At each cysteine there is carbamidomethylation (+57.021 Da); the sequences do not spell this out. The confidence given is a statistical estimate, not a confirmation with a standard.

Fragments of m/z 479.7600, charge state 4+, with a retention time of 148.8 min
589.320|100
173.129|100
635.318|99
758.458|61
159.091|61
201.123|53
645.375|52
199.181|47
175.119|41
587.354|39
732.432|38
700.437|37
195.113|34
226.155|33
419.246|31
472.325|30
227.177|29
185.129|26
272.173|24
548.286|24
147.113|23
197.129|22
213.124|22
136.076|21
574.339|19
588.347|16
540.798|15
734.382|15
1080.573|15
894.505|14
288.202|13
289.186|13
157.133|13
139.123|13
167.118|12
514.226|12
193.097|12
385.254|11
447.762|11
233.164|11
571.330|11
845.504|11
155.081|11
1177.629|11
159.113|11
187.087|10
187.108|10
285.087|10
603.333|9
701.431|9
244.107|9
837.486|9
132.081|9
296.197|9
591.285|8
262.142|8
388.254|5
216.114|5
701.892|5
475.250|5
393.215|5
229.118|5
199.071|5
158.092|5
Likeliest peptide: [Acetyl]-LGWDPKPGEGHLDALLR
Conf.: 99%
Mods: acetylation on the N-terminus
Elemental formula: C87H134N24O25
Bonds covered: 11 of 16
Protein: Puromycin-sensitive aminopeptidase (NPEPPS, P55786)
Position in protein: 690-706
Organism: Homo sapiens
Precursor neutral mass: 1915.011 Da
Annotated peaks: {"y1-NH3": 158.092, "W immonium": 159.091, "y1": 175.119, "a2": 185.129, "b2-H2O": 195.113, "b2": 213.124, "y2": 288.202, "y11+++": 393.215, "y7++": 419.246, "y8++": 447.762, "y4": 472.325, "precursor-H2O++++": 475.250, "b4": 514.226, "y10++": 540.798, "y5": 587.354, "y11++": 589.320, "internal PGEGHL": 591.285, "y6": 700.437, "y13++": 701.892, "y7": 837.486, "y8": 894.505, "y10": 1080.573, "y11": 1177.629}

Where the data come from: Sampled organism(s): Homo sapiens. The enzyme used for digestion was trypsin. Ions fragmented via HCD.